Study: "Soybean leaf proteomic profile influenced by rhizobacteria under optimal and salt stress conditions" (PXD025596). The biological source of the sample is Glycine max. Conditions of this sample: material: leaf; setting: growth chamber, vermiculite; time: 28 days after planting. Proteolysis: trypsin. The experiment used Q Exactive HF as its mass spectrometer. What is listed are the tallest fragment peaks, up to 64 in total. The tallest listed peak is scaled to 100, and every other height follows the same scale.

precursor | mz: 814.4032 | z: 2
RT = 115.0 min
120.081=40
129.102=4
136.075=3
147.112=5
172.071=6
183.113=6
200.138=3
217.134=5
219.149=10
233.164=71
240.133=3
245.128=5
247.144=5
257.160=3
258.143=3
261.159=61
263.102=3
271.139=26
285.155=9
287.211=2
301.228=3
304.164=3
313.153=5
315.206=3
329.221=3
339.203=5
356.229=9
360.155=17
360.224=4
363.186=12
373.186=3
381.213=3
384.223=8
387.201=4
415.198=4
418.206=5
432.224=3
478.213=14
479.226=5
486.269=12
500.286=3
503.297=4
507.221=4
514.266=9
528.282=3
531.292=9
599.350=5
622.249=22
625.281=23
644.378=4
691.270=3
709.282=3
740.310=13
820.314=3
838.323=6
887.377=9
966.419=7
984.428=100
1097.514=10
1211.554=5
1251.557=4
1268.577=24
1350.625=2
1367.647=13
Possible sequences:
* IFVGNLPFDFDSEK: secure
Mods: none
Chemical formula: C77H110N16O23
Calculated monoisotopic mass: 1626.7930 Da
Intensity explained: 85%
Cleavages seen: 11 of 13
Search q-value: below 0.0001
Observed mass: 1626.792 Da
Order not shown by the fragments: I1-F2, S12-E13
Assignments:
120.081=40 = imm F
129.102=4 = y1-H2O
136.075=3 = none
147.112=5 = y1
172.071=6 = internal GN
183.113=6 = none
200.138=3 = none
217.134=5 = internal PF-CO
219.149=10 = internal FV-CO
233.164=71 = a2
240.133=3 = none
245.128=5 = internal PF
247.144=5 = internal FV
257.160=3 = none
258.143=3 = y2-H2O
261.159=61 = b2
263.102=3 = internal FD
271.139=26 = internal VGN
285.155=9 = internal GNL
287.211=2 = none
301.228=3 = none
304.164=3 = internal FVG
313.153=5 = none
315.206=3 = none
329.221=3 = none
339.203=5 = none
356.229=9 = none
360.155=17 = internal PFD
360.224=4 = b3
363.186=12 = y3
373.186=3 = none
381.213=3 = none
384.223=8 = internal VGNL
387.201=4 = none
415.198=4 = none
418.206=5 = internal FVGN
432.224=3 = none
478.213=14 = y4
479.226=5 = none
486.269=12 = none
500.286=3 = none
503.297=4 = a5
507.221=4 = internal PFDF
514.266=9 = b5-NH3
528.282=3 = none
531.292=9 = b5
599.350=5 = none
622.249=22 = internal PFDFD
625.281=23 = y5
644.378=4 = b6
691.270=3 = none
709.282=3 = internal PFDFDS
740.310=13 = y6
820.314=3 = none
838.323=6 = none
887.377=9 = y7
966.419=7 = y8-H2O
984.428=100 = y8
1097.514=10 = y9
1211.554=5 = y10
1251.557=4 = y11-NH3
1268.577=24 = y11
1350.625=2 = y12-NH3
1367.647=13 = y12